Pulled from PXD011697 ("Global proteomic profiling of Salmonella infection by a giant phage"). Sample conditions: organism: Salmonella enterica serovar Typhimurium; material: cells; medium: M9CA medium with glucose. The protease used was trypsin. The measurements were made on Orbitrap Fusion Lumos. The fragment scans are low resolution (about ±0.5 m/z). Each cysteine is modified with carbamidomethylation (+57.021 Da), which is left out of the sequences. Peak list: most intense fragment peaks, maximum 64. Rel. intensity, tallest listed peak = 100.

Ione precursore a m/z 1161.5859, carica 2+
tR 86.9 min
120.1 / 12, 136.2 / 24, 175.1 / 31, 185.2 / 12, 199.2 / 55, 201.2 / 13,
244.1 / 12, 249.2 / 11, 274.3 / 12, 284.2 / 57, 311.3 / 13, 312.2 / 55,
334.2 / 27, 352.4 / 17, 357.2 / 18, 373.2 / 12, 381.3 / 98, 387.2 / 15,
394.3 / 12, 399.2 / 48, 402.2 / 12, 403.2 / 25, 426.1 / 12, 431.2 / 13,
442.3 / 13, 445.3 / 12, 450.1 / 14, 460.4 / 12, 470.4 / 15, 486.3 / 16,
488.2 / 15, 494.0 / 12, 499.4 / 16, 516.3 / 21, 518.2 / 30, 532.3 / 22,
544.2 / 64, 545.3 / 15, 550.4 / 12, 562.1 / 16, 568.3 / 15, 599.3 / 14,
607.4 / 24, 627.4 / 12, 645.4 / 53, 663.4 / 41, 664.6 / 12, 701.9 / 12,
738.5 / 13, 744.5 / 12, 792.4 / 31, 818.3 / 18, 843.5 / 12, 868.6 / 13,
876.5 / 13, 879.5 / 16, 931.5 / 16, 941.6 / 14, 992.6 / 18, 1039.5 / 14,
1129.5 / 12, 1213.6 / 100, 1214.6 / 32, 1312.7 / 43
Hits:
1) (+26)-DGISYTFSIVPNALGKDDEVR - high
Modified residues: an acetaldehyde adduct on the N-terminus
Monoisotopic mass: 2321.1539 Da
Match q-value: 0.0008
Fragment matches:
| m/z | ion |
|---|---|
| 120.1 | imm F |
| 136.2 | imm Y |
| 175.1 | y1 |
| 199.2 | b2 |
| 274.3 | y2 |
| 284.2 | a3 |
| 312.2 | b3 |
| 381.3 | b4-H2O |
| 399.2 | b4 |
| 403.2 | y3 |
| 518.2 | y4 |
| 544.2 | b5-H2O |
| 545.3 | b5-H2O isotope |
| 562.1 | b5 |
| 607.4 | y11++ |
| 645.4 | b6-H2O |
| 663.4 | b6 |
| 664.6 | b6 isotope |
| 792.4 | b7-H2O |
| 818.3 | y7 |
| 931.5 | y8 |
| 1213.6 | y11 |
| 1214.6 | y11 isotope |
| 1312.7 | y12 |